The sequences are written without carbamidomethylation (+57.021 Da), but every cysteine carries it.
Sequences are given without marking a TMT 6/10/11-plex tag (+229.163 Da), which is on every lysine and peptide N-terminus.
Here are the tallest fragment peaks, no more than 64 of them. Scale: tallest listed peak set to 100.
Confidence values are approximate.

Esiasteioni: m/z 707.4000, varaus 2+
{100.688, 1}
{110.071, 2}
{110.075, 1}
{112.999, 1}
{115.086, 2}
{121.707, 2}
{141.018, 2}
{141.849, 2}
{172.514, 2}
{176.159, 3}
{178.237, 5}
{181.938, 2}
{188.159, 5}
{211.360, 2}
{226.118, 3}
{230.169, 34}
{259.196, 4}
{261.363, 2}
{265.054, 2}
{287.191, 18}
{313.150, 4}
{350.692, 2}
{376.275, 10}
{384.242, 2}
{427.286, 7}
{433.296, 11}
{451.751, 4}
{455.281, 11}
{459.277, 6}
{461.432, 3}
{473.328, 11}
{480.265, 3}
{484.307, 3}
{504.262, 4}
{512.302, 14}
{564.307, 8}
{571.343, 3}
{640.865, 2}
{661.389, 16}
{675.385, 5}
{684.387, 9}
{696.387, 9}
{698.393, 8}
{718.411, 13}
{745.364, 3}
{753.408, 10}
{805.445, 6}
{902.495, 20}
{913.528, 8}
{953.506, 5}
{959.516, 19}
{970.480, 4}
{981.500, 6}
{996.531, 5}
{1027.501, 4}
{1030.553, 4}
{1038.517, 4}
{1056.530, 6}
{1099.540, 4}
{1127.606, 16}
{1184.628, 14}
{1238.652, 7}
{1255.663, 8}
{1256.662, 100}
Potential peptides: {"GPAGPSGPMGK": 0.99}
Formula: C56[13C]8H106N14[15N]2O17S
Precursor error: +0.2 ppm
Bond coverage: 9 of 10
Protein match: Fibrillar collagen NC1 domain-containing protein (COL1A2, A0ABI7WFR3)
Position in protein: 1055-1065
Species: Felis catus
Observed mass: 1412.785 Da
Residues whose order the peaks leave open: P8-M9
Fragment assignments: 376.275 = y1, 433.296 = y2, 661.389 = y4, 718.411 = y5, 805.445 = y6, 902.495 = y7, 451.751 = y7^2, 959.516 = y8, 480.265 = y8^2, 1030.553 = y9, 1127.606 = y10, 564.307 = y10^2, 287.191 = b1, 384.242 = b2, 455.281 = b3, 512.302 = b4, 696.387 = b6, 753.408 = b7, 981.500 = b9, 1038.517 = b10, 259.196 = a1, 427.286 = a3, 484.307 = a4, 953.506 = a9, 698.393 = parent-18^2, 226.118 = internal PAG, 313.150 = internal AGPS, 230.169 = intact tag

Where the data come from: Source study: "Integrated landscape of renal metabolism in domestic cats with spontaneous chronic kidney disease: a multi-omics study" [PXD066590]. Biological source: Felis catus. Conditions of this sample: material: kidney medulla. Enzyme: trypsin. Data acquired on Orbitrap Fusion Lumos.